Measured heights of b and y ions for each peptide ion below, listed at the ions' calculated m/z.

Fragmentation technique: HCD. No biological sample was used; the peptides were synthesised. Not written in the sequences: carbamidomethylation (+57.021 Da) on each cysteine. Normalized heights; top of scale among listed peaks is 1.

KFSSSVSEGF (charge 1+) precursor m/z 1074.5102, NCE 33
909.431 [0.200] (b9)
852.410 [0.890] (b8)
723.367 [0.350] (b7)
636.335 [1.000] (b6)
537.267 [0.250] (b5)
450.235 [0.210] (b4)
363.203 [0.300] (b3)
276.171 [0.250] (b2)
223.108 [0.190] (y2)

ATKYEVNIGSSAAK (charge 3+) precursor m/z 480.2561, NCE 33
806.404 [0.100] (b7)
747.400 [0.080] (y8)
692.361 [0.090] (b6)
684.362 [0.010] (y13++)
633.838 [0.020] (y12++)
633.357 [0.160] (y7)
593.293 [0.180] (b5)
520.273 [1.000] (y6)
464.250 [0.090] (b4)
463.251 [0.200] (y5)
403.706 [0.020] (b7++)
376.219 [0.150] (y4)
317.182 [0.020] (y7++)
301.187 [0.040] (b3)
297.150 [0.020] (b5++)
289.187 [0.100] (y3)
218.150 [0.190] (y2)
173.092 [0.080] (b2)
147.113 [0.190] (y1)
145.097 [0.080] (y3++)

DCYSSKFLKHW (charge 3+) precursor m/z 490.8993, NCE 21
730.404 [0.020] (y5)
678.332 [0.040] (y10++)
633.800 [0.090] (b10++)
598.317 [1.000] (y9++)
583.335 [0.020] (y4)
516.785 [0.260] (y8++)
473.269 [0.040] (y7++)
470.251 [0.020] (y3)
439.128 [0.020] (b3)
371.147 [0.010] (b6++)
365.705 [0.030] (y5++)
342.156 [0.040] (y2)
276.065 [0.300] (b2)
205.097 [0.110] (y1)

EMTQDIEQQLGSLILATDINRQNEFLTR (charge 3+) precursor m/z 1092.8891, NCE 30
1508.789 [0.048] (y26++)
1458.265 [0.048] (y25++)
1394.235 [0.286] (y24++)
1336.722 [0.262] (y23++)
1290.691 [0.095] (y10)
1280.180 [0.929] (y22++)
1215.659 [0.571] (y21++)
1151.629 [0.500] (y20++)
1103.467 [0.024] (b9)
1087.600 [0.738] (y19++)
1031.058 [1.000] (y18++)
1002.547 [0.167] (y17++)
975.409 [0.048] (b8)
959.031 [0.095] (y16++)
902.489 [0.190] (y15++)
847.350 [0.048] (b7)
845.947 [0.286] (y14++)
789.405 [0.190] (y13++)
753.887 [0.119] (y12++)
718.308 [0.095] (b6)
703.363 [0.048] (y11++)
645.849 [0.286] (y10++)
605.224 [0.238] (b5)
536.319 [0.143] (y4)
490.197 [0.048] (b4)
362.138 [0.095] (b3)
261.090 [0.214] (b2)
175.119 [0.143] (y1)

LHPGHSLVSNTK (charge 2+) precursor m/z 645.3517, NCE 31
1039.553 [1.000] (y10)
942.500 [0.050] (y9)
885.479 [0.050] (y8)
748.420 [0.070] (y7)
661.388 [0.030] (y6)
588.810 [0.050] (y11++)
548.304 [0.060] (y5)
520.280 [0.370] (y10++)
449.235 [0.040] (y4)
443.243 [0.080] (y8++)
251.150 [0.990] (b2)
248.160 [0.040] (y2)

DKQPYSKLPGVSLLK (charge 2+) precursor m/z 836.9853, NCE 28
1413.774 [0.067] (b13)
1301.783 [1.000] (y12)
1300.690 [0.022] (b12)
1213.658 [0.056] (b11)
1204.730 [0.067] (y11)
1041.667 [0.144] (y10)
960.515 [0.167] (b8)
954.635 [0.089] (y9)
847.431 [0.067] (b7)
826.540 [0.156] (y8)
779.472 [0.233] (y14++)
763.932 [0.167] (b14++)
719.336 [0.044] (b6)
715.424 [0.111] (y13++)
713.456 [0.533] (y7)
707.390 [0.233] (b13++)
651.395 [0.433] (y12++)
650.848 [0.067] (b12++)
632.304 [0.056] (b5)
602.869 [0.022] (y11++)
469.241 [0.022] (b4)
460.313 [0.111] (y4)
373.281 [0.044] (y3)
372.188 [0.622] (b3)
260.197 [0.144] (y2)
244.129 [0.367] (b2)
147.113 [0.100] (y1)

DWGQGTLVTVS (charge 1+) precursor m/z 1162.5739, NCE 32
958.463 [0.036] (b9)
857.415 [0.205] (b8)
758.347 [0.518] (b7)
645.263 [0.578] (b6)
544.215 [0.349] (b5)
487.194 [0.410] (b4)
405.234 [0.036] (y4)
359.135 [0.313] (b3)
306.166 [0.036] (y3)
302.114 [1.000] (b2)
205.118 [0.060] (y2)

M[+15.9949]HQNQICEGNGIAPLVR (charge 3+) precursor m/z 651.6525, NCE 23
1285.505 [0.030] (b11)
1185.604 [0.080] (y11)
1057.419 [0.090] (b8)
1025.574 [0.140] (y10)
928.376 [0.110] (b7)
896.531 [0.190] (y9)
839.510 [0.160] (y8)
768.346 [0.490] (b6)
735.317 [0.100] (b13++)
725.467 [0.410] (y7)
699.798 [0.130] (b12++)
668.445 [0.220] (y6)
655.262 [0.310] (b5)
643.256 [0.720] (b11++)
614.745 [0.180] (b10++)
593.306 [0.140] (y11++)
557.724 [0.050] (b9++)
555.361 [1.000] (y5)
529.213 [0.160] (b8++)
484.324 [0.450] (y4)
464.692 [0.140] (b7++)
384.677 [0.090] (b6++)
328.134 [0.110] (b5++)
242.666 [0.110] (y4++)
175.119 [0.050] (y1)

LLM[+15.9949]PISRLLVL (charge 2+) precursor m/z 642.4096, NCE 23
1152.717 [0.020] (b10)
1057.644 [0.120] (y9)
1053.649 [0.180] (b9)
940.565 [0.040] (b8)
910.608 [1.000] (y8)
827.481 [0.030] (b7)
813.556 [0.020] (y7)
700.472 [0.080] (y6)
613.440 [0.030] (y5)
585.868 [0.070] (y10++)
584.348 [0.040] (b5)
576.862 [0.660] (b10++)
529.326 [0.900] (y9++)
527.328 [0.470] (b9++)
470.786 [0.110] (b8++)
455.808 [0.020] (y8++)
414.244 [0.040] (b7++)
374.211 [0.670] (b3)
344.254 [0.020] (y3)
231.170 [0.230] (y2)
227.175 [0.200] (b2)
132.102 [0.030] (y1)